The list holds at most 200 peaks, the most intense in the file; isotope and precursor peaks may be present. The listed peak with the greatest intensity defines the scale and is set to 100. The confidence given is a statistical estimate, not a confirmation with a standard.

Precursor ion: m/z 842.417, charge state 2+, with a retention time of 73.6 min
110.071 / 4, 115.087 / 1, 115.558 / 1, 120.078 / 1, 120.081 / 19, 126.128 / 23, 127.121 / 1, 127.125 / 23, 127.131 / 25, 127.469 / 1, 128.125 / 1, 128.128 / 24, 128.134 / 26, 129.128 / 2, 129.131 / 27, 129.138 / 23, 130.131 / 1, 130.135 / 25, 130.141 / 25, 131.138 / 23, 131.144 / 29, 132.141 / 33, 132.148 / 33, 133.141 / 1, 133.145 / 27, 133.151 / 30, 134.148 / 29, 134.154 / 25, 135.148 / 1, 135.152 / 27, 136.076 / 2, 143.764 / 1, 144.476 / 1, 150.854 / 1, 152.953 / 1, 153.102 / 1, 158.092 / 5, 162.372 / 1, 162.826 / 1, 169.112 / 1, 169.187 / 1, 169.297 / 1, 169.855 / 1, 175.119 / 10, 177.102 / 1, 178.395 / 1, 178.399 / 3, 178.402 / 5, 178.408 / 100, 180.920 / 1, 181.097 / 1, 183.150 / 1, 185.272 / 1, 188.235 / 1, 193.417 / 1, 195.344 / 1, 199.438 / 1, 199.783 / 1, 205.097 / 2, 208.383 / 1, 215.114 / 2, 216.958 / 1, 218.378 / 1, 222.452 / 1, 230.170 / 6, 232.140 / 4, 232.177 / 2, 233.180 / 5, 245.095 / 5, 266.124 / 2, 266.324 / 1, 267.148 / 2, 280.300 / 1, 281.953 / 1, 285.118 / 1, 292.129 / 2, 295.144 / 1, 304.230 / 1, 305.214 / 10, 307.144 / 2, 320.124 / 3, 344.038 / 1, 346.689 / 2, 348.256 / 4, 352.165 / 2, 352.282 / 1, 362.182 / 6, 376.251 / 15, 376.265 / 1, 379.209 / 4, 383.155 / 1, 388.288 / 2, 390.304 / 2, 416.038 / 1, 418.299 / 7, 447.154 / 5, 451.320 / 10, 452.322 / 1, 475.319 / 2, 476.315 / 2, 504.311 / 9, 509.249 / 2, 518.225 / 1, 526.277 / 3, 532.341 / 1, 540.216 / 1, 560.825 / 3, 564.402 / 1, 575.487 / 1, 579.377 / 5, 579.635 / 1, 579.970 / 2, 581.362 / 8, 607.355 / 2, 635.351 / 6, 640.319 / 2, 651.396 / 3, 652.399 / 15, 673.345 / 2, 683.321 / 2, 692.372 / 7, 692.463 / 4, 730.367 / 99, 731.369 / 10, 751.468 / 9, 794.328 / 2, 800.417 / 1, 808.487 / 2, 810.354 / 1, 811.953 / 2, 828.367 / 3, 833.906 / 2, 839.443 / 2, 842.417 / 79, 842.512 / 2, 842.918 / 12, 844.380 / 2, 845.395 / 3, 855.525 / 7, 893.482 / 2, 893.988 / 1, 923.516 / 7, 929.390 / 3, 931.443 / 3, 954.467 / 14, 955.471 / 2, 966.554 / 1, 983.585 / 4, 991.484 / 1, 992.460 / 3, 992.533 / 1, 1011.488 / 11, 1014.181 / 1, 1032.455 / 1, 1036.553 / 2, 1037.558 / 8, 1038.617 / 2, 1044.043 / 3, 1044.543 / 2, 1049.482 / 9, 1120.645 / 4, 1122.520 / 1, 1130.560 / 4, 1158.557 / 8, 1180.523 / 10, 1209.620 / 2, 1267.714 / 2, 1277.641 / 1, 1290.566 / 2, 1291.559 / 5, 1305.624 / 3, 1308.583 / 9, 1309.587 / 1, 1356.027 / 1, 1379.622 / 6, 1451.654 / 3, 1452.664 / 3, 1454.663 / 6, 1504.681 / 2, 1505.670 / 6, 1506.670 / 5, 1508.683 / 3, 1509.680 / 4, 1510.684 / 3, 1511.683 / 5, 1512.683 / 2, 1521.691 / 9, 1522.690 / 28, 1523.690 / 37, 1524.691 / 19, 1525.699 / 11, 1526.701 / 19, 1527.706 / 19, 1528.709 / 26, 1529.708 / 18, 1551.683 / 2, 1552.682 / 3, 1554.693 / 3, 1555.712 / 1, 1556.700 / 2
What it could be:
- [TMTpro]-AQMGFDGFFFGR	almost certain
Modifications: a TMTpro tag on the N-terminus | Molecular formula: C73[13C]7H111N17[15N]2O19S | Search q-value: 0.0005 | Observed mass: 1682.819 Da | Peptide ends: one end was not made by the enzyme
Ion assignments: 175.119 y1, 232.140 y2, 379.209 y3, 526.277 y4, 673.345 y5, 730.367 y6, 845.395 y7, 992.460 y8, 1049.482 y9, 1180.523 y10, 1308.583 y11, 376.251 b1, 504.311 b2, 635.351 b3, 692.372 b4, 839.443 b5, 954.467 b6, 1011.488 b7, 1158.557 b8, 1305.624 b9, 158.092 y1-NH3, 215.114 y2-NH3, 362.182 y3-NH3, 509.249 y4-NH3, 828.367 y7-NH3, 1032.455 y9-NH3, 1290.566 y11-H2O, 1291.559 y11-NH3, 348.256 a1, 476.315 a2, 607.355 a3, 1130.560 a8, 833.906 precursor-NH3^2+, 842.417 precursor^2+, 320.124 int GFD, 352.165 int GFF, 120.081 immonium F, 305.214 whole tag, 126.128 reporter ion, 127.121 reporter ion, 127.125 reporter ion, 127.131 reporter ion, 128.125 reporter ion, 128.128 reporter ion, 128.134 reporter ion, 129.128 reporter ion, 129.131 reporter ion, 129.138 reporter ion, 130.131 reporter ion, 130.135 reporter ion, 130.141 reporter ion, 131.138 reporter ion, 131.144 reporter ion, 132.141 reporter ion, 132.148 reporter ion, 133.141 reporter ion, 133.145 reporter ion, 133.151 reporter ion, 134.148 reporter ion, 134.154 reporter ion, 135.148 reporter ion, 135.152 reporter ion, 731.369 y6 M+1, 842.918 precursor^2+ M+1, 955.471 b6 M+1, 1309.587 y11 M+1

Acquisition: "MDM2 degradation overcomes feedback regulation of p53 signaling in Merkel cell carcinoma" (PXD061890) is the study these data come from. The biological source of the sample is Homo sapiens. Digestion of the proteins employed trypsin. Fragmentation by HCD; spectra measured on Orbitrap Fusion Lumos.